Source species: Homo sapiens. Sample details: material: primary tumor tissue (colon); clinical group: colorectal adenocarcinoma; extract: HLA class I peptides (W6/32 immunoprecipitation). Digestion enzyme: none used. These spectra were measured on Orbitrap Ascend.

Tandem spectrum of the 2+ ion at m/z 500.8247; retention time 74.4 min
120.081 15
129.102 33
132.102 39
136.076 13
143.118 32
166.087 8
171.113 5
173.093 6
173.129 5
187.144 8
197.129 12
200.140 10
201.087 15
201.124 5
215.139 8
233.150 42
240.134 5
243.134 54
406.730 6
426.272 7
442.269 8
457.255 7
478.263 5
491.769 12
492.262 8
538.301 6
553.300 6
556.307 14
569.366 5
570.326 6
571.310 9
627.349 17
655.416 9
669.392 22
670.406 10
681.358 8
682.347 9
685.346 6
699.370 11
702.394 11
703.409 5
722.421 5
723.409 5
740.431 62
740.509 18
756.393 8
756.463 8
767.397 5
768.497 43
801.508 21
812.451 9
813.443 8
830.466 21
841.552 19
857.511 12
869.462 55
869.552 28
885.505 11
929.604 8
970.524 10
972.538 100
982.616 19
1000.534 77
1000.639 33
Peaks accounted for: y1 = 132.102, b2 = 200.140, y2-H2O = 215.139, y2 = 233.150, b8-H2O++ = 426.272, b6 = 655.416, a7 = 740.509, b7 = 768.497, y7 = 801.508, a8 = 841.552, b8 = 869.552, y8 = 929.604, precursor = 1000.639
Matches:
#1 AKVKDLLTL, very high, 99%
Mods: none
Calculated monoisotopic mass: 999.6328 Da
Backbone bonds with an ion: 5 of 8
Organism: Homo sapiens
Precursor neutral mass: 999.635 Da
Order not shown by the fragments: V3-L6